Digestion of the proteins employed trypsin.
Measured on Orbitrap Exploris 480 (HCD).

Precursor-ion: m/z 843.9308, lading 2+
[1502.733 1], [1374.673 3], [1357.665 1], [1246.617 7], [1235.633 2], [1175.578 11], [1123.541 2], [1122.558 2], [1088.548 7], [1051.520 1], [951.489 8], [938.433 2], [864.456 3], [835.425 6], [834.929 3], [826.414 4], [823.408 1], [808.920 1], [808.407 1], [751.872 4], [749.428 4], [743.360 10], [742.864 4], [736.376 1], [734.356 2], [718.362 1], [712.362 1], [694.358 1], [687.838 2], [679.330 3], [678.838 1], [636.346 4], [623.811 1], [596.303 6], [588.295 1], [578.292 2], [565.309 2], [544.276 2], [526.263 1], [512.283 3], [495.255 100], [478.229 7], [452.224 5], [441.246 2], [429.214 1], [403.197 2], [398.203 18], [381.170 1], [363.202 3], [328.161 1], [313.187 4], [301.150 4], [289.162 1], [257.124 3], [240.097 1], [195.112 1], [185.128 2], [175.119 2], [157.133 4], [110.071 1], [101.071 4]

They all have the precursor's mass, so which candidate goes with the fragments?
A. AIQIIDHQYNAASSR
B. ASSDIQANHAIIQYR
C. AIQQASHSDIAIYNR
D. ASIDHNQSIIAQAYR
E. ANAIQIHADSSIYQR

C

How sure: near certain, 99%
Identified fragments:
101.071 → imm Q
110.071 → imm H
157.133 → a2
175.119 → y1
185.128 → b2
257.124 → internal QQ
289.162 → y2
313.187 → b3
328.161 → internal QQA
403.197 → b8-H2O++
441.246 → b4
452.224 → y3
495.255 → b5-NH3
512.283 → b5
526.263 → b10++
565.309 → y4
588.295 → y10++
623.811 → y11++
636.346 → y5
678.838 → y12-H2O++
679.330 → y12-NH3++
687.838 → y12++
718.362 → b7-H2O
736.376 → b7
742.864 → y13-H2O++
743.360 → y13-NH3++
749.428 → y6
751.872 → y13++
808.407 → y14++
823.408 → b8
834.929 → parent-H2O++
835.425 → parent-NH3++
864.456 → y7
938.433 → b9
951.489 → y8
1051.520 → b10
1088.548 → y9
1122.558 → b11
1175.578 → y10
1235.633 → b12
1246.617 → y11
1374.673 → y12
1502.733 → y13